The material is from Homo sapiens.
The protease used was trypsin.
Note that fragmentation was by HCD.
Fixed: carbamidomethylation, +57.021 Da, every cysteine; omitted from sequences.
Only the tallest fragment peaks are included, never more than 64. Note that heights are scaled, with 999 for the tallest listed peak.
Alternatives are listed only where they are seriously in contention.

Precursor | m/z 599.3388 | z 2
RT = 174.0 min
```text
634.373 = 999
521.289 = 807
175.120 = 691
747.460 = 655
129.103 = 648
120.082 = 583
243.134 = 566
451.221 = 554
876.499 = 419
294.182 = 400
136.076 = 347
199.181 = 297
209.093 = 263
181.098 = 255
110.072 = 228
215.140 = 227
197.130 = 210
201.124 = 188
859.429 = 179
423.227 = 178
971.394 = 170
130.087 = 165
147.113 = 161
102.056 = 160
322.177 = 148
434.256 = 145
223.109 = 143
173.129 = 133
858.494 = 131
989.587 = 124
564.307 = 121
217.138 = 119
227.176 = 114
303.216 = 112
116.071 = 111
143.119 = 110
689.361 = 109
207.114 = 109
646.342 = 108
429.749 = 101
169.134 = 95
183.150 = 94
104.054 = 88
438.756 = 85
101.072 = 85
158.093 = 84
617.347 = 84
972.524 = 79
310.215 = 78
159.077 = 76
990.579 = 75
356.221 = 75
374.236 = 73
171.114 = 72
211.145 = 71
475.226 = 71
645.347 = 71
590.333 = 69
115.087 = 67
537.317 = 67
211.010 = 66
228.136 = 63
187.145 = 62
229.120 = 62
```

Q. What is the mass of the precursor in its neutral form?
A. 1196.663 Da, calculated as (m/z − 1.00728) × 2.

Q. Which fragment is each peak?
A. {"175.120": "y1", "303.216": "y2", "434.256": "y3", "521.289": "y4", "634.373": "y5", "747.460": "y6", "374.236": "y6(2+)", "876.499": "y7", "438.756": "y7(2+)", "989.587": "y8", "209.093": "b2", "322.177": "b3", "451.221": "b4", "564.307": "b5", "158.093": "y1-17", "617.347": "y5-17", "858.494": "y7-18", "429.749": "y7-18(2+)", "181.098": "a2", "294.182": "a3", "423.227": "a4", "590.333": "prec-18(2+)", "173.129": "internal-LS-28", "183.150": "internal-PI-28", "199.181": "internal-LL-28", "201.124": "internal-LS", "211.145": "internal-PI", "215.140": "internal-IE-28", "227.176": "internal-LL", "243.134": "internal-IE", "356.221": "internal-IEL", "101.072": "Imm-Q", "102.056": "Imm-E", "104.054": "Imm-M"}

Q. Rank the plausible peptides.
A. [Gln->pyro-Glu]-QPIELLSMKR (secure, 99%)

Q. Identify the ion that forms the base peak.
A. That peak, m/z 634.373, is y5: the last 5 residues (LSMKR), charge 1+.

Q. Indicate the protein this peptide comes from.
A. Pre-mRNA-splicing factor SPF27 (BCAS2, O75934), residues 77 to 86.

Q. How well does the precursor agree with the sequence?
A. The computed m/z is 599.3366; the error is therefore +3.6 ppm.

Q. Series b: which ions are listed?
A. b2, b3, b4 and b5.